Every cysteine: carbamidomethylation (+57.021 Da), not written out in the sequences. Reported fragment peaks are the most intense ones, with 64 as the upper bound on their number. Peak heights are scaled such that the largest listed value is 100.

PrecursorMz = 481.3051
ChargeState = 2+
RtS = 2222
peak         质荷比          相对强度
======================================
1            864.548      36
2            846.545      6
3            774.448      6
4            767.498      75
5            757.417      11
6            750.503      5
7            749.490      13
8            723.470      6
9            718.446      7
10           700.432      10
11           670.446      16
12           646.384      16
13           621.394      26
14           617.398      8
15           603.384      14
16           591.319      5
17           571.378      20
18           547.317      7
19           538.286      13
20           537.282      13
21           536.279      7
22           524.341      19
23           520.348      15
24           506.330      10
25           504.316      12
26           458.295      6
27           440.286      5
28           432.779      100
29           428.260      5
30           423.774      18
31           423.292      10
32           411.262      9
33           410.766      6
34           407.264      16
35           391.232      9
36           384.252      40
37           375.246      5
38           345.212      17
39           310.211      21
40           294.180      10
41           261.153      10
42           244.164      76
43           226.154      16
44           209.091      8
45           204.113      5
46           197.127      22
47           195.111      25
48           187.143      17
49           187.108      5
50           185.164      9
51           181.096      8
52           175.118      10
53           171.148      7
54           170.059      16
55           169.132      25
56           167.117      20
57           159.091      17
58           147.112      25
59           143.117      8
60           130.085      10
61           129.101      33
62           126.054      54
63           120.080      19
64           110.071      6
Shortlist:
1. PPPVLLTPK [near certain]
Mass error: -5.4 ppm
Bond coverage: 8 of 8
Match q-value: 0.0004
Protein's organism: Homo sapiens
Termini: one end was not made by the enzyme
Assigned peaks: 129.101 y1-H2O+; 130.085 y1-NH3+; 147.112 y1+; 167.117 a2+; 169.132 int(PV-CO); 195.111 b2+; 197.127 int(PV); 226.154 y2-H2O+; 244.164 y2+; 294.180 int(PPV); 310.211 int(PVL); 345.212 y3+; 375.246 y7-H2O++; 384.252 y7++; 391.232 b4+; 407.264 int(PPVL); 423.292 int(PVLL); 423.774 y8-H2O++; 432.779 y8++; 440.286 y4-H2O+; 458.295 y4+; 504.316 b5+; 520.348 int(PPVLL); 524.341 int(PVLLT); 571.378 y5+; 617.398 b6+; 621.394 int(PPVLLT); 670.446 y6+; 700.432 b7-H2O+; 718.446 b7+; 749.490 y7-H2O+; 767.498 y7+; 846.545 y8-H2O+; 864.548 y8+

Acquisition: Material from Homo sapiens was analysed. Sample conditions: strain: A549; material: cell lysate immunoprecipitate; extract: anti-FLAG immunoprecipitation. Proteins were digested with trypsin. The instrument in this experiment was Orbitrap Exploris 480; ions were fragmented by HCD.